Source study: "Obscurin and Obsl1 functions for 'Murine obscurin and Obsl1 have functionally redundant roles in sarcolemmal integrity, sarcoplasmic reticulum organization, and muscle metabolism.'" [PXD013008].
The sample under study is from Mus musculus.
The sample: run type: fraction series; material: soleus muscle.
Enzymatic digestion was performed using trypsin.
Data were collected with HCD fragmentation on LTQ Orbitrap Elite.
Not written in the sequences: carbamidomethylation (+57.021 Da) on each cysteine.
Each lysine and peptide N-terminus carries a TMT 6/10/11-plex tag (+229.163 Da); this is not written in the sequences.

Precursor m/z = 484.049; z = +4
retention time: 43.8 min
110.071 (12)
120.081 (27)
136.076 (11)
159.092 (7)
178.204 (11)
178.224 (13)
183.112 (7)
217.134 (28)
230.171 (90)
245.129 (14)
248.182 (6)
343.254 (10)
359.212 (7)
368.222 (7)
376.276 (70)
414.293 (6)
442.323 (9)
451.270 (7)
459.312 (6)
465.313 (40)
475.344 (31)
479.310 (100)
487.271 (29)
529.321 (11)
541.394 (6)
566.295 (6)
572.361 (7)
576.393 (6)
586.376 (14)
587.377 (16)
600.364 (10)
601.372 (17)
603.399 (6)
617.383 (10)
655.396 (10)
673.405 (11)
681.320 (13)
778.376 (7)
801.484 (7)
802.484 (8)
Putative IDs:
1. EAGLKPFEQVK (99%)
PTMs: only the fixed ones; Monoisotopic mass: 1932.1653 Da; Intensity explained: 61%; Bond coverage: 7 of 10; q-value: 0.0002; From protein: Long-chain-fatty-acid--CoA ligase 1 (Acsl1, P41216); Position in protein: 645-655; Taxon: Mus musculus; Order not fixed by the main ion series: A2-G3, L4-K5, P6-F7
Fragment assignments:
ion	m/z
immonium F	120.08
internal PF-CO	217.13
cleaved tag	230.17
internal PF	245.13
b1	359.21
y1	376.28
y2	475.34
b5++	479.31
b3	487.27
y3-NH3	586.38
b7++	601.37
y3	603.40